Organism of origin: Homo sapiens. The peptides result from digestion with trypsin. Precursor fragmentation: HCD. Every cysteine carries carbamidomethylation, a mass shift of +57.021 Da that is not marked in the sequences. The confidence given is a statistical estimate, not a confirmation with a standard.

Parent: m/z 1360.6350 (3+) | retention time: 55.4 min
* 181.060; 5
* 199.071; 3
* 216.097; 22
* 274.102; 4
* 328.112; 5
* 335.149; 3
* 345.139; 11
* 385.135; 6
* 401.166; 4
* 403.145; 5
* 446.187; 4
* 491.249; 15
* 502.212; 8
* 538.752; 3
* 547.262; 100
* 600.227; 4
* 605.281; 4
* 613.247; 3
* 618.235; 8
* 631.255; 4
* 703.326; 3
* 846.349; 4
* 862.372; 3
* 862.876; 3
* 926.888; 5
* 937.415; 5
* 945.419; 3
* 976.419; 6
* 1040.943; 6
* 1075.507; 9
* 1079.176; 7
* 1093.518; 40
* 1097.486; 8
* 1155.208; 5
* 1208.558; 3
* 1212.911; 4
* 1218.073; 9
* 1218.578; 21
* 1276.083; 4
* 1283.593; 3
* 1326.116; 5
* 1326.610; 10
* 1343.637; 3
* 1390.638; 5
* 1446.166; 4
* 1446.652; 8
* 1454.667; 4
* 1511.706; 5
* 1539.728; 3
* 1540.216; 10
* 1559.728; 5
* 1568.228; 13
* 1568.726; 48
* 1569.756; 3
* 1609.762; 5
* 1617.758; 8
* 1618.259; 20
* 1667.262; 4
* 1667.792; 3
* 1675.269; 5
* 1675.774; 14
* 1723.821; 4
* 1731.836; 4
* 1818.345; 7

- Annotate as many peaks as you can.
  335.149 = y2 +CR, 491.249 = y3 +R, 1093.518 = y8, 547.262 = y8²⁺, 1208.558 = y9 +D, 862.372 = y13²⁺, 926.888 = y14²⁺ +E, 976.419 = y15²⁺ +V, 1040.943 = y16²⁺ +E, 1097.486 = y17²⁺ +I, 1218.073 = y19²⁺ +KI, 1326.116 = y21²⁺ +TD, 1390.638 = y22²⁺ +E, 1454.667 = y23²⁺ +Q, 1539.728 = y25²⁺ +GL, 1568.228 = y26²⁺ +G, 1617.758 = y27²⁺ +V, 1675.269 = y28²⁺ +D, 216.097 = b2 +SQ, 345.139 = b3 +E, 446.187 = b4 +T, 618.235 = b6 +GD, 846.349 = b8 +LD, 945.419 = b9 +V, 1075.507 = y8-H2O, 538.752 = y8-NH3²⁺, 1446.166 = y23-NH3²⁺, 1559.728 = y26-NH3²⁺, 199.071 = b2-NH3, 328.112 = b3-NH3, 600.227 = b6-H2O, 274.102 = internal TGD, 401.166 = internal GDLD, 403.145 = internal ETGD, 862.876 = y13²⁺ isotope, 1218.578 = y19²⁺ isotope, 1326.610 = y21²⁺ isotope, 1618.259 = y27²⁺ isotope, 1675.774 = y28²⁺ isotope

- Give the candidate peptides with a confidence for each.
  SQETGDLDVGGLQETDKIIEVEEEQEDPYLNDRCR
Probability correct: 90%

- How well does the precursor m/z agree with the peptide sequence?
  Using the theoretical m/z of 1360.6256, one obtains an error of +6.9 ppm.

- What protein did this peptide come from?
  Fibulin-1 (FBLN1, P23142), residues 147 to 181.

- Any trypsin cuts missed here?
  2, C-terminal to K17 and R33.

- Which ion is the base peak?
  Peak at m/z 547.262, assigned y8²⁺: the last 8 residues (PYLNDRCR), charge 2+.